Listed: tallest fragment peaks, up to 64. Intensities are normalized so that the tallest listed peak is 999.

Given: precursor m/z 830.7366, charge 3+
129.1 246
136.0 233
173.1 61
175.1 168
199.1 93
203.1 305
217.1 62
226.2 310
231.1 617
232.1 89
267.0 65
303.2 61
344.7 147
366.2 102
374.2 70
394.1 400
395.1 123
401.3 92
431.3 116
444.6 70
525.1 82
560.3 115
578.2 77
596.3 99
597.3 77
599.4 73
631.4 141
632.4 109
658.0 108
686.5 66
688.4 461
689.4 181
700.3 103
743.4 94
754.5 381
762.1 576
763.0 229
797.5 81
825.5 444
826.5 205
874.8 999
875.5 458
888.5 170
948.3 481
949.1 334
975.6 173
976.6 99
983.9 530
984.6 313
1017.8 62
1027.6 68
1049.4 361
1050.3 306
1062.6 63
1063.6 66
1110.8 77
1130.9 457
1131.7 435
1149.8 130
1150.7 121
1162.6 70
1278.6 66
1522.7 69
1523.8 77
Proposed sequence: TEYMAFPKPFESSSSLGAEKQR
Posterior probability: 0.99
Lower-ranked matches: none close
Modified residues: none | Monoisotopic mass: 2489.1897 Da | Backbone bonds with an ion: 18 of 21 | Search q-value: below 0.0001 | Source protein: Pericentriolar material 1 protein (Pcm1, Q9R0L6) | Species: Mus musculus | Measured neutral mass: 2489.188 Da
Assignments:
129.1 246 n/a
136.0 233 Y immonium
173.1 61 n/a
175.1 168 y1+
199.1 93 n/a
203.1 305 a2+
217.1 62 n/a
226.2 310 n/a
231.1 617 b2+
232.1 89 n/a
267.0 65 n/a
303.2 61 y2+
344.7 147 y6++
366.2 102 a3+
374.2 70 n/a
394.1 400 b3+
395.1 123 b3+ isotope
401.3 92 y7++
431.3 116 y3+
444.6 70 n/a
525.1 82 b4+
560.3 115 y4+
578.2 77 b5-H2O+
596.3 99 b5+
597.3 77 n/a
599.4 73 n/a
631.4 141 y5+
632.4 109 n/a
658.0 108 n/a
686.5 66 n/a
688.4 461 y6+
689.4 181 y6+ isotope
700.3 103 n/a
743.4 94 b6+
754.5 381 n/a
762.1 576 y14++
763.0 229 n/a
797.5 81 y21+++
825.5 444 n/a
826.5 205 n/a
874.8 999 y16++
875.5 458 n/a
888.5 170 y8+
948.3 481 y17++
949.1 334 n/a
975.6 173 y9+
976.6 99 y9+ isotope
983.9 530 y18++
984.6 313 n/a
1017.8 62 n/a
1027.6 68 n/a
1049.4 361 y19++
1050.3 306 n/a
1062.6 63 y10+
1063.6 66 n/a
1110.8 77 n/a
1130.9 457 y20++
1131.7 435 n/a
1149.8 130 b21-H2O++ or y11+
1150.7 121 n/a
1162.6 70 n/a
1278.6 66 y12+
1522.7 69 y14+
1523.8 77 y14+ isotope

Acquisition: Derived from Mus musculus. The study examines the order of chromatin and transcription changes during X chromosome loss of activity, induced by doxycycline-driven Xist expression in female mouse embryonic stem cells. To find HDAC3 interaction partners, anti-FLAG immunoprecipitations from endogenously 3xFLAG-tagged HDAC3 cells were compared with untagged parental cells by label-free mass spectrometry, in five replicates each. Sample details: strain: TX1072 female embryonic stem cell line or derived clone; material: embryonic stem cell nuclear extract; extract: anti-FLAG immunoprecipitation, on-bead digest. The protease here was trypsin. Instrument: Orbitrap Fusion; fragmentation: HCD. Expect fragment mass errors of up to 0.5 m/z.